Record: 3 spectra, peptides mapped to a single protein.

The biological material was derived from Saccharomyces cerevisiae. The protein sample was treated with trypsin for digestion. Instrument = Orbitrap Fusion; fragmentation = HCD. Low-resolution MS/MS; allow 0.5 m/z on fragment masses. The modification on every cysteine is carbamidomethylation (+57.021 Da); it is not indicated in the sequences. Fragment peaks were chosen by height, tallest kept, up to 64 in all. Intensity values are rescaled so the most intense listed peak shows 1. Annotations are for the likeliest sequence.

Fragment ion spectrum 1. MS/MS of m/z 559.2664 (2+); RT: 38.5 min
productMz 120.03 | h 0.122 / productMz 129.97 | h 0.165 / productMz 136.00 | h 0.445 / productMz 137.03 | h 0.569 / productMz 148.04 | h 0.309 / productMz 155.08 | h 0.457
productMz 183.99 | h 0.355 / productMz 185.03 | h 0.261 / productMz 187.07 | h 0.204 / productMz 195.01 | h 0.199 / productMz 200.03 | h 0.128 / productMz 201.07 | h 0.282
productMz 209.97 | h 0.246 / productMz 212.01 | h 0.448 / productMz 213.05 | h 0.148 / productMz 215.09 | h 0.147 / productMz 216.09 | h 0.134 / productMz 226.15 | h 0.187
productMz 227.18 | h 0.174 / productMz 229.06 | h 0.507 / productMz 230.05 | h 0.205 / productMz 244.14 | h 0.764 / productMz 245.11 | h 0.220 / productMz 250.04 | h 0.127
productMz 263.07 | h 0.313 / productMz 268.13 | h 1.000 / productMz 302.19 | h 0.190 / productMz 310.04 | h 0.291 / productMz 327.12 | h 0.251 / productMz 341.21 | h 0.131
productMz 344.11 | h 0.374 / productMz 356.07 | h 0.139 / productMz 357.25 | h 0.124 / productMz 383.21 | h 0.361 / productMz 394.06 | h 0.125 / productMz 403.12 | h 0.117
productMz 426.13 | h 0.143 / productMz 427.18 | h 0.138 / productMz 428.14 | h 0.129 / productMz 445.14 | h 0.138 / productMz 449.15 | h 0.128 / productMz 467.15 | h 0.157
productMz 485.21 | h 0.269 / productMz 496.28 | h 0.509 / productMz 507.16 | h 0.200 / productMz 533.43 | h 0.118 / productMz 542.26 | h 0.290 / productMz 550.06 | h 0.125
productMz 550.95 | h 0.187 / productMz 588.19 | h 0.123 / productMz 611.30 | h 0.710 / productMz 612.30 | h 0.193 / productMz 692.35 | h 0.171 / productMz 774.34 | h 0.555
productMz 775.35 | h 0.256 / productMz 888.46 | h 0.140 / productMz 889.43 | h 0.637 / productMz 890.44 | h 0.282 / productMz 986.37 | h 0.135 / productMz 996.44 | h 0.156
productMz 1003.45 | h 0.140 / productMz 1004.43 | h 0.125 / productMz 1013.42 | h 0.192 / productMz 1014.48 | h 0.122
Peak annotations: 268.13 [y(2)]; 611.30 [y(5)]; 889.43 [y(7)]; 137.03 [y(1)-H2O]; 774.34 [y(6)]; 496.28 [y(4)]; 229.06 [b(2)]; 155.08 [y(1)]; 212.01 [b(2)-NH3]; 136.00 [Imm-Y]; 344.11 [b(3)]; 383.21 [y(3)]; 201.07 [a(2)]; 890.44 [y(7) M+1]; 775.35 [y(6) M+1]; 327.12 [b(3)-NH3]; 507.16 [b(4)]; 612.30 [y(5) M+1]; 1003.45 [y(8)]; 445.14 [y(7)^2]; 986.37 [y(8)-NH3]
Possible peptides:
- NNDYDLDLK[Label:13C(6)15N(2)] (confident)

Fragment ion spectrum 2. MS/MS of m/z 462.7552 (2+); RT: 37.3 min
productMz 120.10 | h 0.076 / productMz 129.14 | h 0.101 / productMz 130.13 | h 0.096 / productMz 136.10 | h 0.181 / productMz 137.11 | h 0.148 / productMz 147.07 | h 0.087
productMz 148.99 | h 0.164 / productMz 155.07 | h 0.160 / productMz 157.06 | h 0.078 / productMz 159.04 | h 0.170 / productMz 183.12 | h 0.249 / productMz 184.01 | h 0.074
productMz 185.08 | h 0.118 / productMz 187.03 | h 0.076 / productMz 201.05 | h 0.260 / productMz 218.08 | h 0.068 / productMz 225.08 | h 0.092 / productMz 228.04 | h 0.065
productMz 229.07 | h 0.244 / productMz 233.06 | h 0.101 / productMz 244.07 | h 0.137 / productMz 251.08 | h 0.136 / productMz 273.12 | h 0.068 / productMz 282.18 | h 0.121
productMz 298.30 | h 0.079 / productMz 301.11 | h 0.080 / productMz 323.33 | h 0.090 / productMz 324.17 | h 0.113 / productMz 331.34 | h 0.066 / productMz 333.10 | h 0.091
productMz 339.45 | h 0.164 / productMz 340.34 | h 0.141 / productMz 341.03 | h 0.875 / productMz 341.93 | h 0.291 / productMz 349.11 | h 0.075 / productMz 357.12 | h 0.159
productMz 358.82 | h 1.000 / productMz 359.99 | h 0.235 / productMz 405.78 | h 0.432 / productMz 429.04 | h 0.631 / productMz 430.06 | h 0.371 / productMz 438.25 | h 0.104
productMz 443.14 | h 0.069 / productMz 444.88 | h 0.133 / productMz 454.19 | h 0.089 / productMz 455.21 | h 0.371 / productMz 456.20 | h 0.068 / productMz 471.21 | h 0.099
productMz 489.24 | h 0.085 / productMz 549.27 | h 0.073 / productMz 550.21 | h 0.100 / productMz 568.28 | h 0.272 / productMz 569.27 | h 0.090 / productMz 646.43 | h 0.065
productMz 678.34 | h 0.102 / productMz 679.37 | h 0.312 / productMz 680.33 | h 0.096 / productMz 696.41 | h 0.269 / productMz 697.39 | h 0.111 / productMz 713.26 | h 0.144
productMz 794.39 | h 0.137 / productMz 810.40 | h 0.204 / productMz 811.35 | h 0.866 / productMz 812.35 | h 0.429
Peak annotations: 341.03 [y(2)]; 811.35 [y(6)]; 812.35 [y(6) M+1]; 455.21 [y(3)]; 568.28 [y(4)]; 696.41 [y(5)]; 201.05 [a(2)]; 229.07 [b(2)]; 159.04 [Imm-W]; 155.07 [y(1)]; 357.12 [b(3)]; 794.39 [y(6)-NH3]; 324.17 [y(2)-NH3]; 697.39 [y(5) M+1]; 569.27 [y(4) M+1]; 349.11 [y(5)^2]; 456.20 [y(3) M+1]
Possible peptides:
- IDQLNWK[Label:13C(6)15N(2)] (confident)

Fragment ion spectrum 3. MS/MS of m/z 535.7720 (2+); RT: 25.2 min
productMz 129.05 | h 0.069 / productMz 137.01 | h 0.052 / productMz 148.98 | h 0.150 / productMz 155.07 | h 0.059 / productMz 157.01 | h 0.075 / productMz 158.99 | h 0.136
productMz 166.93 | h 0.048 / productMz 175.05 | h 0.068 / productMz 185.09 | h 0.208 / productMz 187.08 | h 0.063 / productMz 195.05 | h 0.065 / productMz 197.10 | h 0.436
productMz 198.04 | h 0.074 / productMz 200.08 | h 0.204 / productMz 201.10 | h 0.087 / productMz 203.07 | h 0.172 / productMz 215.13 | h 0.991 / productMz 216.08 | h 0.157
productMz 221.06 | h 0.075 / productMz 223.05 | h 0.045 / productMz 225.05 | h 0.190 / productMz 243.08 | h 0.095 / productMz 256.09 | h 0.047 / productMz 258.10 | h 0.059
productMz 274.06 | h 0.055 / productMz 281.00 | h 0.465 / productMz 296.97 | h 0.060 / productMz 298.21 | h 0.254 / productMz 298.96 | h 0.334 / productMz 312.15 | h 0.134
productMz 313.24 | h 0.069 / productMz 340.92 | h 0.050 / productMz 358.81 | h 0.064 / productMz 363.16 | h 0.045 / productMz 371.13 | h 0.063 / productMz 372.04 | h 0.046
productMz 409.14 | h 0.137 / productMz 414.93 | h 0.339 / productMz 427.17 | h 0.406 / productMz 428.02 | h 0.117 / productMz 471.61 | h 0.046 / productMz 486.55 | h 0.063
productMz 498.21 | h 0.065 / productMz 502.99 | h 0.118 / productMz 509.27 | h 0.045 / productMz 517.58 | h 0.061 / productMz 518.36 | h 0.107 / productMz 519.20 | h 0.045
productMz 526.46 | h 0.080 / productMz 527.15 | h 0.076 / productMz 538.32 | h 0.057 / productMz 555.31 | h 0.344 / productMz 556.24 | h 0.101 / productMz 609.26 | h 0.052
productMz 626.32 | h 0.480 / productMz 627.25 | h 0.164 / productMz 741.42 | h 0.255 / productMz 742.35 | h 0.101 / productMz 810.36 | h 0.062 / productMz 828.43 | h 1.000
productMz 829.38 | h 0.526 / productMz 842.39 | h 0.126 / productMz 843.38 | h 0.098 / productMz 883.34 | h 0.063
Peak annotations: 828.43 [y(7)]; 215.13 [a(2)]; 829.38 [y(7) M+1]; 626.32 [y(5)]; 427.17 [y(3)]; 555.31 [y(4)]; 414.93 [y(7)^2]; 741.42 [y(6)]; 298.21 [y(2)]; 185.09 [y(1)]; 225.05 [b(2)-H2O]; 312.15 [b(3)-H2O]; 428.02 [y(3) M+1]; 742.35 [y(6) M+1]; 556.24 [y(4) M+1]; 243.08 [b(2)]; 498.21 [b(5)-H2O]; 810.36 [y(7)-H2O]; 538.32 [y(4)-NH3]; 609.26 [y(5)-NH3]
Possible peptides:
- EISDAQEIR[Label:13C(6)15N(4)] (confident)

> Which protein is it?
External NADH-ubiquinone oxidoreductase 1, mitochondrial (NDE1, P40215).

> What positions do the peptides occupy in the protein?
NNDYDLDLK (206-214), EISDAQEIR (243-251), IDQLNWK (456-462).

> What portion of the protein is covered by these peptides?
Together they cover 25 out of 560 residues (4%).